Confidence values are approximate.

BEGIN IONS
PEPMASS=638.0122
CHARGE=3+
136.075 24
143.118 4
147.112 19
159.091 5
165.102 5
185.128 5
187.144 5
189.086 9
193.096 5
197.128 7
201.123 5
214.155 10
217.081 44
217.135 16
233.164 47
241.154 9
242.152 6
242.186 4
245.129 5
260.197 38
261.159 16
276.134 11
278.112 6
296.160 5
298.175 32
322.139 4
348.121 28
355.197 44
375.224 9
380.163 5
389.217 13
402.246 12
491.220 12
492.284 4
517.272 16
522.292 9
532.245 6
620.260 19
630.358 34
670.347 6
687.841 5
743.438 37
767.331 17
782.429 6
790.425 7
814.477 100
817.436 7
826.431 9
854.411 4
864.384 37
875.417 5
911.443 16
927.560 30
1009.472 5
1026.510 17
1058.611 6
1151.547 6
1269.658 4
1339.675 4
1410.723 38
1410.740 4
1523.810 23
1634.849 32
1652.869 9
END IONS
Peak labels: y1 147.112, y2 260.197, y3 375.224, y4 522.292, y8 1026.510, y11 1339.675, y11++ 670.347, y12 1410.723, y13 1523.810, y14++ 826.431, b2 261.159, b3 389.217, y2-H2O 242.186, y14-H2O++ 817.436, a2 233.164
Best match: LFQIAANKDEFLFDIK
Match probability: 99%
Mods: none
Chemical formula: C91H138N20O25
Calculated monoisotopic mass: 1911.0142 Da
Explained intensity: 26%
Bonds covered: 9 of 15
Protein's organism: Flavobacterium johnsoniae

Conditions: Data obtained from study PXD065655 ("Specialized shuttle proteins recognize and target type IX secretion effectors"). The sample material stems from Flavobacterium johnsoniae. Digestion protease: trypsin. MS/MS acquired on Q Exactive Plus. Charge deconvolution was applied to those fragments whose charge was readable.